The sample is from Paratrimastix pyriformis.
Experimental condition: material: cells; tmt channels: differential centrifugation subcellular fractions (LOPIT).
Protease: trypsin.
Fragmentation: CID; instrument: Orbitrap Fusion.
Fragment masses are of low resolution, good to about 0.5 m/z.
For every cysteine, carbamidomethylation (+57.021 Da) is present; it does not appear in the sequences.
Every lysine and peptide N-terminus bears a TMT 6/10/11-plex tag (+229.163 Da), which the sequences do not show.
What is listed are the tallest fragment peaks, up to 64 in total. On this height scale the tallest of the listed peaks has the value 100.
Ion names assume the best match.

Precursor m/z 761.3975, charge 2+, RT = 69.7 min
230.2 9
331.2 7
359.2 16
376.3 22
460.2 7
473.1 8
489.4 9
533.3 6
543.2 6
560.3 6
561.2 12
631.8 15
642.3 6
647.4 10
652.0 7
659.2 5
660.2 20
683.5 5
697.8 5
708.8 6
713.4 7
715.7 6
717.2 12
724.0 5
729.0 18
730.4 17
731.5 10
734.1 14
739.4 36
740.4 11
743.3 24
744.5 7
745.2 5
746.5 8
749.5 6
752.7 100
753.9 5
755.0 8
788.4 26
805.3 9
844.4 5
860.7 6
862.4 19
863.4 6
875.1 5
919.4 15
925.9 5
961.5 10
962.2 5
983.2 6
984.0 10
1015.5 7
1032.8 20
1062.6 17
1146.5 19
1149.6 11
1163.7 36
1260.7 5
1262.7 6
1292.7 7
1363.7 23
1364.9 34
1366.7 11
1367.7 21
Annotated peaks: 376.3 -> y3 +NSR; 734.1 -> y6 +MLN; 862.4 -> y7 +Q; 961.5 -> y8 +V; 1062.6 -> y9 +T; 1163.7 -> y10 +T; 359.2 -> b1 +E; 460.2 -> b2 +T; 561.2 -> b3 +T; 660.2 -> b4 +V; 788.4 -> b5 +Q; 919.4 -> b6 +M; 1146.5 -> b8 +LN; 1260.7 -> b9 +N; 473.1 -> y4-17; 717.2 -> y6-17; 844.4 -> y7-18; 543.2 -> b3-18; 642.3 -> b4-18; 1015.5 -> b7-17; 331.2 -> a1; 533.3 -> a3; 752.7 -> precursor-18^2; 863.4 -> y7 M+1
Peptide: ETTVQMLNNSR - 0.99
Backbone bonds with an ion: 8 of 10 | From protein: Uncharacterized protein (PAPYR_3739, A0ABQ8URN8) | Position in protein: 941-951 | Species: Paratrimastix pyriformis | Neutral mass: 1520.780 Da